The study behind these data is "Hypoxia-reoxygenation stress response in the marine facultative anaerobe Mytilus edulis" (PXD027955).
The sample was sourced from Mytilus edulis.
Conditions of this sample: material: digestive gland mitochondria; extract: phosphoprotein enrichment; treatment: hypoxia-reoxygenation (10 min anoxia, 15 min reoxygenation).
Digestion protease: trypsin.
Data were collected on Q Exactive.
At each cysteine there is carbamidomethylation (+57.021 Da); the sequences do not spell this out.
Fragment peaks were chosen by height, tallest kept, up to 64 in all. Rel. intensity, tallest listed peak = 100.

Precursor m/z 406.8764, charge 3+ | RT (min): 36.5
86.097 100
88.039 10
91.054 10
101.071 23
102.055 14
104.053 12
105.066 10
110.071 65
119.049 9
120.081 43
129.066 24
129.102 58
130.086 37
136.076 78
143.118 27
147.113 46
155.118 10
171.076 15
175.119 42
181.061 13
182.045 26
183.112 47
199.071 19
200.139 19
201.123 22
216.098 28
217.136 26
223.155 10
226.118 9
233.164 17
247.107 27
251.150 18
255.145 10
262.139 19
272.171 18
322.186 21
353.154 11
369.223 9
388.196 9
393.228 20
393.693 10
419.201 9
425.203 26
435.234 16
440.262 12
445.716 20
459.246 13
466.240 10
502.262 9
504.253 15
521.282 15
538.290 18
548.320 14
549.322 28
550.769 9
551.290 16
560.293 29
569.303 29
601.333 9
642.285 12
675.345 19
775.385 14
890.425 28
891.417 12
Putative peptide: TNLSQHLYDK (99%)
Formula: C53H83N15O18; Calculated monoisotopic mass: 1217.6041 Da; Mass error: +2.7 ppm; Backbone bonds with an ion: 7 of 9; Protein: ABCD3 (MEDL_44810, A0A8S3TEX9); Position in protein: 15-24; Stretches of unproven order: T1-N2, S4-Q5
Peak assignments:
  147.113 y1+
  262.139 y2+
  425.203 y3+
  538.290 y4+
  675.345 y5+
  445.716 y7++
  502.262 y8++
  216.098 b2+
  129.102 y1-H2O+
  130.086 y1-NH3+
  393.693 y6-NH3++
  550.769 y9-NH3++
  199.071 b2-NH3+
  353.154 internal SQH
  466.240 internal LSQH
  86.097 imm(L/I)
  88.039 imm(D)
  101.071 imm(Q)
  110.071 imm(H)
  136.076 imm(Y)